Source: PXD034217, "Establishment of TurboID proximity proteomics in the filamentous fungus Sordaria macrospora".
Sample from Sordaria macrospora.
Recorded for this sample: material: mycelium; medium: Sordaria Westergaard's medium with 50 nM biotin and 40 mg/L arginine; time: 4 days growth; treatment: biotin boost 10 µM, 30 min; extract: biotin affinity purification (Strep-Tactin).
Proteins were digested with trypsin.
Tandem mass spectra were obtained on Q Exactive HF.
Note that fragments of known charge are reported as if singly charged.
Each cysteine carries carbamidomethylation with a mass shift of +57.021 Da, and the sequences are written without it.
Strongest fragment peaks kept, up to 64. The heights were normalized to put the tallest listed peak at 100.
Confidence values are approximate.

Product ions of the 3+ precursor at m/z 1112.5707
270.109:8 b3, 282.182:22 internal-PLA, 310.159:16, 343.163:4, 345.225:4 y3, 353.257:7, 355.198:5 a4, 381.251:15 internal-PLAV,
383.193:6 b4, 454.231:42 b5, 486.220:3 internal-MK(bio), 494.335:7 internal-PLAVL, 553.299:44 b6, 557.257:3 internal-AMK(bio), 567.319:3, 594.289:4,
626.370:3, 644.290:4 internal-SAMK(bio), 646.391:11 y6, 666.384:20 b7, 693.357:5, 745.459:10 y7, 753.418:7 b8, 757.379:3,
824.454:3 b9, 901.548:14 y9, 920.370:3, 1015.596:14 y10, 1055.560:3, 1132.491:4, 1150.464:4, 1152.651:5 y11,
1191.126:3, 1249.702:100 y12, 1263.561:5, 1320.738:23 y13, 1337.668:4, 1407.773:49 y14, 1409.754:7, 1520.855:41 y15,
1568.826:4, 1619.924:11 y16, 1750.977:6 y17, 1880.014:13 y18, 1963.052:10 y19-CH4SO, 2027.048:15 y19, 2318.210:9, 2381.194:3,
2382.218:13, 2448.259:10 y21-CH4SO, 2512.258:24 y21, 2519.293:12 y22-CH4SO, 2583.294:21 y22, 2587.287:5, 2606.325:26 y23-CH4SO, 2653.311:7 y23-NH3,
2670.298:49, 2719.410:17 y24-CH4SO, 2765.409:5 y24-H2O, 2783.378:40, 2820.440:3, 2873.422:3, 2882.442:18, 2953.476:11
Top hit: GDPLAVLSAMK(bio)M(ox)EMVISAPHNGVVSTLAVR, probability 85%
Elemental formula: C144H243N39O43S4; Precursor mass error: -0.2 ppm; Protein: Pyruvate carboxylase (SMACR_05967, A0A8S8ZUM7); Position in protein: 1104-1133; Stretches of unproven order: G1-P3, M10-K11, G22-V23, S25-L27, A28-R30